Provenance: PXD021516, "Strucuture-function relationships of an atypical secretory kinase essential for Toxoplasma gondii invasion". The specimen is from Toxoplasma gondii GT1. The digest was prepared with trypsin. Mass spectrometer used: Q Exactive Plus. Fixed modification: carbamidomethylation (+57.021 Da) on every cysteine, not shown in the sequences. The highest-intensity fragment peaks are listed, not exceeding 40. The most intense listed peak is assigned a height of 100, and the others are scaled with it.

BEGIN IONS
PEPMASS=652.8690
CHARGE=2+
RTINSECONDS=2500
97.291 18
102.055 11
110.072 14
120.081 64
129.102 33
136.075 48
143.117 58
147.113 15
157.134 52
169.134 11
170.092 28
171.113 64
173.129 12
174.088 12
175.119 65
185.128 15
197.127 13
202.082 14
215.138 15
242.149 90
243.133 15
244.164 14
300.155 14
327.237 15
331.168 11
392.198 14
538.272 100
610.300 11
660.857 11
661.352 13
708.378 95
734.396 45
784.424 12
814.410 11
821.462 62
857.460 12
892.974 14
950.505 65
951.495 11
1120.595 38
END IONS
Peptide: ALGLELGLPHER (0.99)
Molecular formula: C58H97N17O17 | Calculated monoisotopic mass: 1303.7248 Da | Matched intensity: 59% | Backbone bonds with an ion: 7 of 11 | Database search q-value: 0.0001 | Protein match: GMP synthase [glutamine-hydrolyzing] (TGGT1_230450, S7WIM0) | Residues: 429-440 | Protein's organism: Toxoplasma gondii | Stretches of unproven order: A1-L2, G7-L8, P9-E11
Peak labels: y1 = 175.119, y4 = 538.272, y6 = 708.378, y7 = 821.462, y8 = 950.505, b2 = 185.128, b3 = 242.149, a2 = 157.134, internal LG-28 = 143.117, internal LG = 171.113, internal LE-28 = 215.138, internal LE = 243.133, internal GLE = 300.155, imm. E = 102.055, imm. H = 110.072